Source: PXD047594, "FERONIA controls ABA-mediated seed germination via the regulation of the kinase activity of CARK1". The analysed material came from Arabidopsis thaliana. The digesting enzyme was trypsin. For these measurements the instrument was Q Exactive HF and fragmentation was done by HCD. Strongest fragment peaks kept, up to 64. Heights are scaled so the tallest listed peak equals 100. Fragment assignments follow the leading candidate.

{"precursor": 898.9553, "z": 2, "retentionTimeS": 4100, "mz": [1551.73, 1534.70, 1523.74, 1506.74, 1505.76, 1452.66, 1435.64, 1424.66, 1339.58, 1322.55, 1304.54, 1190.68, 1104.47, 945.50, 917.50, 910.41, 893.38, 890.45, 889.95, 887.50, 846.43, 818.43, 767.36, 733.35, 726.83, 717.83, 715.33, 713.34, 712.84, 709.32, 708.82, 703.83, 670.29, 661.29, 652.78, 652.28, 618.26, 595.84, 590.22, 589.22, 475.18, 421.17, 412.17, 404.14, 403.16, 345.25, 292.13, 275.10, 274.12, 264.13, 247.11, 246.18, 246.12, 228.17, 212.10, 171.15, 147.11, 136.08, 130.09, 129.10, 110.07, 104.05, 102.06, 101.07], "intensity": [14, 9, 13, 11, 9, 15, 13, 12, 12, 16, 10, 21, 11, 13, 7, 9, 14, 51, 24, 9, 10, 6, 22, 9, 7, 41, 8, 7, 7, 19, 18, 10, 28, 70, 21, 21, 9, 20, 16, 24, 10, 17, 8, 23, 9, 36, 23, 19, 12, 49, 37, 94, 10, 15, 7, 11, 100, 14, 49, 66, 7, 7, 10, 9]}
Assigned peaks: 147.11 (y1+ +K) | 246.18 (y2+ +V) | 345.25 (y3+ +V) | 887.50 (y8+) | 1190.68 (y10+ +FR) | 595.84 (y10++) | 292.13 (b2+ +QY) | 421.17 (b3+ +E) | 910.41 (b7+) | 1339.58 (b11+) | 670.29 (b11++) | 1452.66 (b12+ +I) | 726.83 (b12++) | 1551.73 (b13+ +V) | 129.10 (y1-H2O+) | 130.09 (y1-NH3+) | 228.17 (y2-H2O+) | 274.12 (b2-H2O+) | 275.10 (b2-NH3+) | 403.16 (b3-H2O+) | 404.14 (b3-NH3+) | 475.18 (b4-NH3+) | 589.22 (b5-H2O+) | 893.38 (b7-NH3+) | 1104.47 (b9-NH3+) | 618.26 (b10-NH3++) | 1322.55 (b11-NH3+) | 661.29 (b11-H2O++) | 1435.64 (b12-NH3+) | 717.83 (b12-H2O++) | 1534.70 (b13-NH3+) | 767.36 (b13-H2O++) | 101.07 (a1+) | 264.13 (a2+) | 1424.66 (a12+) | 1523.74 (a13+) | 889.95 (p-H2O++) | 890.45 (p-NH3++) | 212.10 (internal-PN) | 102.06 (imm. E) | 104.05 (imm. M) | 136.08 (imm. Y)
Top hit: QYEADFRPNMSIVVK
Confidence: 0.99
Other possibilities: none
Modified residues: none; Chemical formula: C80H125N21O24S; Intensity explained: 79%; Cleavages seen: 8 of 14; Cleavage: one end was not made by the enzyme